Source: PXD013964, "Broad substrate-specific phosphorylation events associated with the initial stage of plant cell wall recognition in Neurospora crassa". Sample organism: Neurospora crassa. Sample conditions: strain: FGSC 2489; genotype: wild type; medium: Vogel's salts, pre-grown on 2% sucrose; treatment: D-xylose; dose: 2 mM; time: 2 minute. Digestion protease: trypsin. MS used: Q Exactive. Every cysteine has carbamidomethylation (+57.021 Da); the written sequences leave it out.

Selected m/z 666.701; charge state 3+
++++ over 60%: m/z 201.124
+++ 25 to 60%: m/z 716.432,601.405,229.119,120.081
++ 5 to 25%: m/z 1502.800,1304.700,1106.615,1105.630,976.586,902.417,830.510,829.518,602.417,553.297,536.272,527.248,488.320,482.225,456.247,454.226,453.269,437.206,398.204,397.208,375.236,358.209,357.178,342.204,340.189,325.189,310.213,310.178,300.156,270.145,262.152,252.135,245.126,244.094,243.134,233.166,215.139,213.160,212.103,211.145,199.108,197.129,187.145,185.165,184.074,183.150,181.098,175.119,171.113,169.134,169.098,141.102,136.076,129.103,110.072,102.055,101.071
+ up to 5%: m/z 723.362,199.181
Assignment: DIAPVPTAQEFIDIILSR [99%]
Modifications: none
Formula: C91H148N22O28
Intensity explained: 64%
Backbone bonds with an ion: 12 of 17
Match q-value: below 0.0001
Organism: Neurospora crassa
Precursor neutral mass: 1997.081 Da
Order not fixed by the main ion series: D1-I2, V5-Q9
Annotation:
- a2, 201.124
- b2, 229.119
- y6, 716.432
- Imm-F, 120.081
- y5, 601.405
- y4, 488.320
- y7, 829.518
- internal PV-CO, 169.134
- y1, 175.119
- y8, 976.586
- y3, 375.236
- internal PV, 197.129
- y9, 1105.630
- internal PTAQ, 398.204
- y2, 262.152
- b3, 300.156
- internal IDI, 342.204
- internal AP, 169.098
- internal PTAQE, 527.248
- internal PTA-H2O, 252.135
- internal AP-CO, 141.102
- internal PT, 199.108
- b4, 397.208
- internal PT-CO, 171.113
- Imm-E, 102.055
- internal PT-H2O, 181.098
- y3-NH3, 358.209
- y2-NH3, 245.126
- Imm-Q, 101.071
- internal PTA, 270.145